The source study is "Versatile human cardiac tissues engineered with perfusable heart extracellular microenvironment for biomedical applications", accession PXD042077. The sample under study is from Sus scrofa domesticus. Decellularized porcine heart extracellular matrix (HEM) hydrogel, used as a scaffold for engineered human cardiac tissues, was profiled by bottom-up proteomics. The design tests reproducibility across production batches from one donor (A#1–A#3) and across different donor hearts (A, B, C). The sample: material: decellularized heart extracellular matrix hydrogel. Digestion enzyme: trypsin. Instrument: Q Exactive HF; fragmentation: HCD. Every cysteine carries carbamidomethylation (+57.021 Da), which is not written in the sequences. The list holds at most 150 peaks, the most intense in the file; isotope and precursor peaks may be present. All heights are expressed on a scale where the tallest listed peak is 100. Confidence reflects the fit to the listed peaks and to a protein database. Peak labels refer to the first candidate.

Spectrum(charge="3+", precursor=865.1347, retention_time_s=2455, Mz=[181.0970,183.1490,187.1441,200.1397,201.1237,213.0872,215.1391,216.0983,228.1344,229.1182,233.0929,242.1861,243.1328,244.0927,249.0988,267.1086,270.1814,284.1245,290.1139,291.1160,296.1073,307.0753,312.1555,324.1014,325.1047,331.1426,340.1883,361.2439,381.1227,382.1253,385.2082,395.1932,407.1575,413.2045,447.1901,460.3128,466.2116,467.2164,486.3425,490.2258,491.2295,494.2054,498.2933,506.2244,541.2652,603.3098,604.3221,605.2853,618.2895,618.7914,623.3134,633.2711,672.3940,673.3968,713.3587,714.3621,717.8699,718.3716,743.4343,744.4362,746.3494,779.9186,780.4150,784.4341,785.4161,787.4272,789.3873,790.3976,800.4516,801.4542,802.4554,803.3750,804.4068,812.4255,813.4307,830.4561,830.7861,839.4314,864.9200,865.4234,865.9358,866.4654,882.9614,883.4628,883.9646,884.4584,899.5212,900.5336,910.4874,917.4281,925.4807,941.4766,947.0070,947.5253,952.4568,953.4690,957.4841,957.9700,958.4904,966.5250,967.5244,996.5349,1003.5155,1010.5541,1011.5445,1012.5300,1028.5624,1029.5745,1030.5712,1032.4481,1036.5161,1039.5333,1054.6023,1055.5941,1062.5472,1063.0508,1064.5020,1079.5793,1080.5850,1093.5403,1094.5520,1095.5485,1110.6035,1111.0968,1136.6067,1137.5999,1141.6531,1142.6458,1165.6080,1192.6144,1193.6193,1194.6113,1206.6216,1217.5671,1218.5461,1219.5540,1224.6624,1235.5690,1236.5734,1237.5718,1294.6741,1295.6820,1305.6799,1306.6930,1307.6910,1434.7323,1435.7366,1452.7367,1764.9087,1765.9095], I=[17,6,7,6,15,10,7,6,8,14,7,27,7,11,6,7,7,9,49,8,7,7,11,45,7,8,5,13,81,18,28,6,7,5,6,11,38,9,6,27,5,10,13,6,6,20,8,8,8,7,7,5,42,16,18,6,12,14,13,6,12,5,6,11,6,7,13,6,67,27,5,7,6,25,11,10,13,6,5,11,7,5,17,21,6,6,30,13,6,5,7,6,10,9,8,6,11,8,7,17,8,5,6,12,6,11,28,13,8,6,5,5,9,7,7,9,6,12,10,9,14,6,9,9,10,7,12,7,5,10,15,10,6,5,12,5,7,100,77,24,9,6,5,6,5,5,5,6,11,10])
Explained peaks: a2 201.1237 | int(GGT) 216.0983 | int(GLG) 228.1344 | b2 229.1182 | y2-H2O 242.1861 | int(APD) 284.1245 | int(PDV) 312.1555 | y3 361.2439 | int(PDVT) 413.2045 | y4 460.3128 | y6 672.3940 | y6 M+1 673.3968 | b7 713.3587 | b7 M+1 714.3621 | b16-H2O++ 717.8699 | b16-H2O++ M+1 718.3716 | y7 743.4343 | y7 M+1 744.4362 | a8 784.4341 | y8 800.4516 | y8 M+1 801.4542 | y8 M+2 802.4554 | b8 812.4255 | b8 M+1 813.4307 | b18-NH3++ 839.4314 | y9 899.5212 | y10-H2O 1010.5541 | y10-NH3 1011.5445 | y10 1028.5624 | y10 M+1 1029.5745 | y10 M+2 1030.5712 | b11-NH3 1062.5472 | b11 1079.5793 | b11 M+1 1080.5850 | b12 1136.6067 | y11 1141.6531 | b13 1193.6193 | b14 1294.6741 | b14 M+1 1295.6820 | b16-H2O 1434.7323 | b16-H2O M+1 1435.7366 | b16 1452.7367
Matches: {"VEGDGVRVPGLGGTGTLEVGAPDVTLK": "secure, 99%"}
Explained intensity: 32% | Bond coverage: 15 of 26 | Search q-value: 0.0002 | Precursor neutral mass: 2592.382 Da | Residues the ladder does not order: V1-E2, G3-R7, P9-L11, G15-T16, P22-D23, T25-K27